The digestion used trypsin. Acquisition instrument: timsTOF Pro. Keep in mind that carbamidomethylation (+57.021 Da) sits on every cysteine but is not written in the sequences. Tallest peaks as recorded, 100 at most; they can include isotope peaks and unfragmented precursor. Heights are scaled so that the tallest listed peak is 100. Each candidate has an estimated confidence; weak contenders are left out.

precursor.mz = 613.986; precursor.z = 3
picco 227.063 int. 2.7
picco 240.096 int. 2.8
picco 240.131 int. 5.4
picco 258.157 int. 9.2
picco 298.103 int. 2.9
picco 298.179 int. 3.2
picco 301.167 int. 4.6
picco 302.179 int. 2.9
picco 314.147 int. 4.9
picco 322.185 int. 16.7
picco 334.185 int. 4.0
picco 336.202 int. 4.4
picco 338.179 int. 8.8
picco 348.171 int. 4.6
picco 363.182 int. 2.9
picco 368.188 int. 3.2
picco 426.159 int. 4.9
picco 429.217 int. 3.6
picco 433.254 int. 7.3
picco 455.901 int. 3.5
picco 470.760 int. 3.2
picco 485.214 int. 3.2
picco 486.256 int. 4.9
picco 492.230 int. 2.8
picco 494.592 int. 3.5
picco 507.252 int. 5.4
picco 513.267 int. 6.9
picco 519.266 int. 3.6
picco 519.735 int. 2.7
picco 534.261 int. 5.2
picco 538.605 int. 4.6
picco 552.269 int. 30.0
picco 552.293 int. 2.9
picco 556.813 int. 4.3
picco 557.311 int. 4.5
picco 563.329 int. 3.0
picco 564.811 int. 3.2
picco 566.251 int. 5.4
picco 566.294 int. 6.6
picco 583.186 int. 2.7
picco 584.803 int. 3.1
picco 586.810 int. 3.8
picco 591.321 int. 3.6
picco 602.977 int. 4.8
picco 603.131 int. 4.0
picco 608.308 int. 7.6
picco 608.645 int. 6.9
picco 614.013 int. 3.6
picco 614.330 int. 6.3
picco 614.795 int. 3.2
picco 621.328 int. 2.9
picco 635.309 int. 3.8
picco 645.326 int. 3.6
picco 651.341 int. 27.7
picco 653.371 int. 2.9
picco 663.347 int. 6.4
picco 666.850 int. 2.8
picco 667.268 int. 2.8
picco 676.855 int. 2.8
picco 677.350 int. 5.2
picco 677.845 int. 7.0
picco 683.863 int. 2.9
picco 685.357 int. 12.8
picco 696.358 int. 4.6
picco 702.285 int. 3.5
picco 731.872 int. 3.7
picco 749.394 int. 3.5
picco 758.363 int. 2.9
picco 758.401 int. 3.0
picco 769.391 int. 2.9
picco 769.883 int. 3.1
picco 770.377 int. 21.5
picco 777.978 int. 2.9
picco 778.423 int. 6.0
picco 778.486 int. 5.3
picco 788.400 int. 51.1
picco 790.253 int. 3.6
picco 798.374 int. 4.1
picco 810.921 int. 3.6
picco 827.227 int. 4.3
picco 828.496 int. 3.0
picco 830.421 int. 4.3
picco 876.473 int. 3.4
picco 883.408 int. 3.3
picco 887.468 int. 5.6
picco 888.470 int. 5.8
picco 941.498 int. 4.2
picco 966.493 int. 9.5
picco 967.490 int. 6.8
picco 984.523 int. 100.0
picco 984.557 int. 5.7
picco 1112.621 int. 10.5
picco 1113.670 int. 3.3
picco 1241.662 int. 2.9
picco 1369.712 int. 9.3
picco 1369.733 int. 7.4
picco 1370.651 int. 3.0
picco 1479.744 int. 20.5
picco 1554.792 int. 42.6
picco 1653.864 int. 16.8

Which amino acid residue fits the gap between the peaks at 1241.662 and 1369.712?
Observed 128.050, residue mass 128.059, matched to glutamine (Q).

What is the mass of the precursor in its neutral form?
Evaluating 3 × (m/z − 1.00728) gives 1838.936 Da.

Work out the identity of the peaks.
322.185 -> y2 +FR; 552.269 -> y4 +TE; 651.341 -> y5 +V; 788.400 -> y6 +H; 887.468 -> y7 +V; 984.523 -> y8 +P; 1112.621 -> y9 +K; 556.813 -> y9(2+); 1241.662 -> y10 +E; 621.328 -> y10(2+); 1369.712 -> y11 +Q; 685.357 -> y11(2+); 749.394 -> y12(2+) +Q; 1554.792 -> y13 +G; 1653.864 -> y14 +V; 534.261 -> y4-H2O; 770.377 -> y6-H2O; 966.493 -> y8-H2O; 676.855 -> y11-NH3(2+); 1479.744 -> y12-H2O; 769.391 -> y13-NH3(2+); 258.157 -> a2; 608.308 -> parent-NH3(3+); 334.185 -> internal PVH; 336.202 -> internal VHV; 338.179 -> internal HVT; 433.254 -> internal PVHV; 557.311 -> y9(2+)+i; 608.645 -> parent-NH3(3+)+i; 888.470 -> y7+i; 967.490 -> y8-H2O+i

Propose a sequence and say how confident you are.
WVGQQEKPVHVTEFR 99%

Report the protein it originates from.
Phosphatidylcholine-sterol acyltransferase (lcat, A0A8D0DI92, Sander lucioperca), residues 382 to 396.